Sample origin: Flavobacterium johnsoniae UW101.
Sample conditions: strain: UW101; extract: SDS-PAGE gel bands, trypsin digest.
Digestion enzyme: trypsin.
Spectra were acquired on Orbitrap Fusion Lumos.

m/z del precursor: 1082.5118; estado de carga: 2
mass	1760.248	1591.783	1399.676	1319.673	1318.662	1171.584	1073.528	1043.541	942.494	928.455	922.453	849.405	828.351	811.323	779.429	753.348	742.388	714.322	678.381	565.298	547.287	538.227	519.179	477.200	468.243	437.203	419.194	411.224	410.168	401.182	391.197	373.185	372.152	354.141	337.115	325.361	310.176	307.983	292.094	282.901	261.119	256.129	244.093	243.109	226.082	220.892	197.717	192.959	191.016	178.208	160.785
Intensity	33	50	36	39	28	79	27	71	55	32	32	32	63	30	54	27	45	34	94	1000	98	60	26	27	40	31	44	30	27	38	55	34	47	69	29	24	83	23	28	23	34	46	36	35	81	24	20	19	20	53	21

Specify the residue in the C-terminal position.
Lysine (K).

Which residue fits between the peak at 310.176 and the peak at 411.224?
Peak-to-peak difference 101.048; matches threonine (T), residue mass 101.048.

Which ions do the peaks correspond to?
ion	m/z
y2 +YK	310.176
y3 +T	411.224
y4 +G	468.243
y5 +P	565.298
y6 +I	678.381
y7 +T	779.429
y8 +Y	942.494
y9 +T	1043.541
y11 +FQ	1318.662
b2 +EN	244.093
b3 +Q	372.152
y5-18	547.287
b2-18	226.082
b3-18	354.141
b8-18	828.351
int(NQ)	243.109
int(PGT)	256.129
int(PGTY)	419.194
y11+i	1319.673

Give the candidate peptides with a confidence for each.
ENQTTSNAFQTYTIPGTYK
Posterior probability: 0.99

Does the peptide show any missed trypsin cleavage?
No missed cleavages.

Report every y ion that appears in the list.
y2, y3, y4, y5, y6, y7, y8, y9 and y11.